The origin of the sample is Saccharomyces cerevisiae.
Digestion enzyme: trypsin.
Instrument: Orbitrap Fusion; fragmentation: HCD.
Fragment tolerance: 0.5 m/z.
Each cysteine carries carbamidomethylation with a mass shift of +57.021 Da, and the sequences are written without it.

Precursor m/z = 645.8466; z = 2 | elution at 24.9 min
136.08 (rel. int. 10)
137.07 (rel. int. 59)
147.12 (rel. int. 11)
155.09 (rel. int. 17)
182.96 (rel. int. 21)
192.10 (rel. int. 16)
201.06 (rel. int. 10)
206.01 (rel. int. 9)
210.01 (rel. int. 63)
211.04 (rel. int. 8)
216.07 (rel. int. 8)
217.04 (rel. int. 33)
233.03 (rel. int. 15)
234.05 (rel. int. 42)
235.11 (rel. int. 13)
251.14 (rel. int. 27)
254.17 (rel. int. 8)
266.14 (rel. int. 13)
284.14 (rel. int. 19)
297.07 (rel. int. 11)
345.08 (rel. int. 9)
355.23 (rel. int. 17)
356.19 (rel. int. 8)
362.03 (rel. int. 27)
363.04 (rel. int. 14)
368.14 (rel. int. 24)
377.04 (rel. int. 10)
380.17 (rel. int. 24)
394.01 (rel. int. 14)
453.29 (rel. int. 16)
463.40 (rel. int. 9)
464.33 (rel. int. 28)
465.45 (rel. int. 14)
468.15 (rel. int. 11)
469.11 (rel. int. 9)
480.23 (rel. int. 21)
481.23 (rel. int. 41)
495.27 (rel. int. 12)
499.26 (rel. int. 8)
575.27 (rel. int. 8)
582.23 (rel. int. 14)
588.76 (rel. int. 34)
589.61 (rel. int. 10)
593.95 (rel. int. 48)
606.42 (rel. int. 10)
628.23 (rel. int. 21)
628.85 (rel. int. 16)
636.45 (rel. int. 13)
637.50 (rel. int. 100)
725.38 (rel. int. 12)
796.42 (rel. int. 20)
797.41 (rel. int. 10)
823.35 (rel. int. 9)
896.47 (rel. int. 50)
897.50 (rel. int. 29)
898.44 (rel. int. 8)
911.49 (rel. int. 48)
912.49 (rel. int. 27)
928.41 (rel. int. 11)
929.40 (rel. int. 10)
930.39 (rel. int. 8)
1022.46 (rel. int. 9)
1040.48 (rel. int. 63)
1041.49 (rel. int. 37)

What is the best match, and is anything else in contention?
NK[Label:13C(6)15N(2)]EDASGLLAEK[Label:13C(6)15N(2)]
Est. probability: 99%

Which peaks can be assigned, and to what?
137.07 (y1-H2O), 155.09 (y1), 233.03 (b2-H2O), 234.05 (b2-NH3), 251.14 (b2), 266.14 (y2-H2O), 284.14 (y2), 355.23 (y3), 380.17 (b3), 468.15 (y4), 495.27 (b4), 588.76 (y11²⁺), 725.38 (y7), 796.42 (y8), 797.41 (y8 iso1), 823.35 (b8), 911.49 (y9), 912.49 (y9 iso1), 1022.46 (y10-H2O), 1040.48 (y10), 1041.49 (y10 iso1)

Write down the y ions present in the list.
y1, y2, y3, y4, y7, y8, y9, y10 and y11.

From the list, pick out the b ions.
b2, b3, b4 and b8.

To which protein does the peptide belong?
Serine--tRNA ligase, cytoplasmic (SES1, P07284), residues 69 to 80.

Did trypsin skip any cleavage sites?
No, none.